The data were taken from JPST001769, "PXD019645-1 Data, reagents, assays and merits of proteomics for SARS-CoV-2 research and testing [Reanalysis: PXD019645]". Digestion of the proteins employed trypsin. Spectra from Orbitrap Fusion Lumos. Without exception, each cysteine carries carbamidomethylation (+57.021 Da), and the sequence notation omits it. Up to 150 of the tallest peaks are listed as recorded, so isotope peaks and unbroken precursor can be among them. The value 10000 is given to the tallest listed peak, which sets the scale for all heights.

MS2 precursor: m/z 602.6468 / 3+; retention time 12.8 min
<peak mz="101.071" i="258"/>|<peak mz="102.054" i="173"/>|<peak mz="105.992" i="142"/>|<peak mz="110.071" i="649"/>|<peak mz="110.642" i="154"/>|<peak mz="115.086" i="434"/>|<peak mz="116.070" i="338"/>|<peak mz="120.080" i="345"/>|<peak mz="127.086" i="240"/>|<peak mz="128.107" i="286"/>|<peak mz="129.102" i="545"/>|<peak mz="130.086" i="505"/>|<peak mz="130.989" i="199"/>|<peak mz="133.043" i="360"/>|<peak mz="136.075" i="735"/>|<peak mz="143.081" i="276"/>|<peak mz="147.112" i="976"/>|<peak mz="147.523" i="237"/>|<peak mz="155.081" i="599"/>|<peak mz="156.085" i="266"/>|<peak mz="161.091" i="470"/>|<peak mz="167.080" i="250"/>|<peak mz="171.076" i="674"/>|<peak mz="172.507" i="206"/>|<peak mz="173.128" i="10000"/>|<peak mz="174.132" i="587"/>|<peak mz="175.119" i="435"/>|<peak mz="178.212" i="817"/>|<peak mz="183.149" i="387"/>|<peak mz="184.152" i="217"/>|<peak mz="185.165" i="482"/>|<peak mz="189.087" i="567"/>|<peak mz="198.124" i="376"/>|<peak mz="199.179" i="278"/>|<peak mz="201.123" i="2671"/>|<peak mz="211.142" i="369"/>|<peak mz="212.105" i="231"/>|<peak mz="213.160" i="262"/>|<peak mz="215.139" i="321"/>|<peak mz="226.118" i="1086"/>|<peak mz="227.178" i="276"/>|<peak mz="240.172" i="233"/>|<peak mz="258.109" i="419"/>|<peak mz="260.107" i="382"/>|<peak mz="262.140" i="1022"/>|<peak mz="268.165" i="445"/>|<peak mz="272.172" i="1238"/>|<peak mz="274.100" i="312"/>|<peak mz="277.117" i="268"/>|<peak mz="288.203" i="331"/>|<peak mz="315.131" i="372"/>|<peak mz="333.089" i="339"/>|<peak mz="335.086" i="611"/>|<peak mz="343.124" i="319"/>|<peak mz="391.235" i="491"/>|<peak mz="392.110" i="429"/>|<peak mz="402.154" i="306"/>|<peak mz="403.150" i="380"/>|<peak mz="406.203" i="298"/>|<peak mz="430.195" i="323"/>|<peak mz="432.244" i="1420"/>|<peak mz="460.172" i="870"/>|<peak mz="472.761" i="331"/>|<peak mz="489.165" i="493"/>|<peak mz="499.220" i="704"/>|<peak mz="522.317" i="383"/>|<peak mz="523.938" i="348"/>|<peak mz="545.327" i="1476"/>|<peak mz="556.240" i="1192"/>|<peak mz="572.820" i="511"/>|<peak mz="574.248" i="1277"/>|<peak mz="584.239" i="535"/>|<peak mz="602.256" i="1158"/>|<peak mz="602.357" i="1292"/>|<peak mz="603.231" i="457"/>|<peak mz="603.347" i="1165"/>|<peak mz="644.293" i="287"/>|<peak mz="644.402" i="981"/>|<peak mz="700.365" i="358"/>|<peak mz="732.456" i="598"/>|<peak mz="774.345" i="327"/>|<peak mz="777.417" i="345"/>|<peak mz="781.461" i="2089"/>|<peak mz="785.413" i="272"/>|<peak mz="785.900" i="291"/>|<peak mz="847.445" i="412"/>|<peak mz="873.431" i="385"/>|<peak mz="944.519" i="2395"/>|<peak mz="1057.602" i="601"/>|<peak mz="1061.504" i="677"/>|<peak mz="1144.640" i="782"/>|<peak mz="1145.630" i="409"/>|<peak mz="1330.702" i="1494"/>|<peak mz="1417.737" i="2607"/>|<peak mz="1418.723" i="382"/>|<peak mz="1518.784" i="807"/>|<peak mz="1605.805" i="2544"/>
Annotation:
147.11 → y1
262.14 → y2
432.24 → y4
545.33 → y5
644.40 → y6
781.46 → y7
391.24 → y7^2+
944.52 → y8
472.76 → y8^2+
1057.60 → y9
1144.64 → y10
572.82 → y10^2+
1330.70 → y12
1417.74 → y13
1518.78 → y14
1605.81 → y15
201.12 → b2
129.10 → y1-H2O
130.09 → y1-NH3
700.37 → y13-H2O^2+
644.29 → b7-H2O
173.13 → a2
161.09 → int ST-CO
171.08 → int ST-H2O
185.17 → int VL-CO
189.09 → int ST
213.16 → int VL
102.05 → E immonium
110.07 → H immonium
136.08 → Y immonium
174.13 → a2 M+1
Top hit: SLSTSGESLYHVLGLDK [firm, 99%]
Modified residues: none
Elemental formula: C79H128N20O28
Backbone bonds with an ion: 13 of 16
Neutral mass: 1804.919 Da
Order not fixed by the main ion series: S1-L2, G6-E7, G14-L15